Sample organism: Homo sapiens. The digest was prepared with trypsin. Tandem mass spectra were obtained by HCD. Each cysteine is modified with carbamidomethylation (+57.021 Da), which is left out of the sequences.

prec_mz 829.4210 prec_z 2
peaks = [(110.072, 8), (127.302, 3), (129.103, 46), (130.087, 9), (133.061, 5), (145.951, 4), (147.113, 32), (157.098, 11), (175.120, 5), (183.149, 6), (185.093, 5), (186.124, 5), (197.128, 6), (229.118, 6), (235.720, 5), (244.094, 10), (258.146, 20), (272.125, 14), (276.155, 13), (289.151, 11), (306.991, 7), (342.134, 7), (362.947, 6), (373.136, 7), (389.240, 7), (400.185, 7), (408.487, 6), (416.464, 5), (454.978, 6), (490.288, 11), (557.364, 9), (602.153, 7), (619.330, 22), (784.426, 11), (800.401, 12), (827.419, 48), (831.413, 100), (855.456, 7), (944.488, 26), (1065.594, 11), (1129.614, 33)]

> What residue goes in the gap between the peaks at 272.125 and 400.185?
Gap 128.060: glutamine (Q), residue mass 128.059.

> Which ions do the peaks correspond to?
129.10 is a1+, 130.09 is y1-NH3+, 147.11 is y1+, 157.10 is b1+, 186.12 is internal GK, 244.09 is internal DQ, 258.15 is y2-H2O+, 272.13 is b2+, 276.16 is y2+, 373.14 is internal DQE, 389.24 is y3+, 400.19 is b3+, 490.29 is y4+, 619.33 is y5+, 827.42 is b7+, 831.41 is y7+, 944.49 is y8+, 1129.61 is y10+

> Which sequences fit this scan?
{"(+43.01)-IDQEGKIPDETLEK": "almost certain"}

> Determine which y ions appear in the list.
y1, y2, y3, y4, y5, y7, y8 and y10.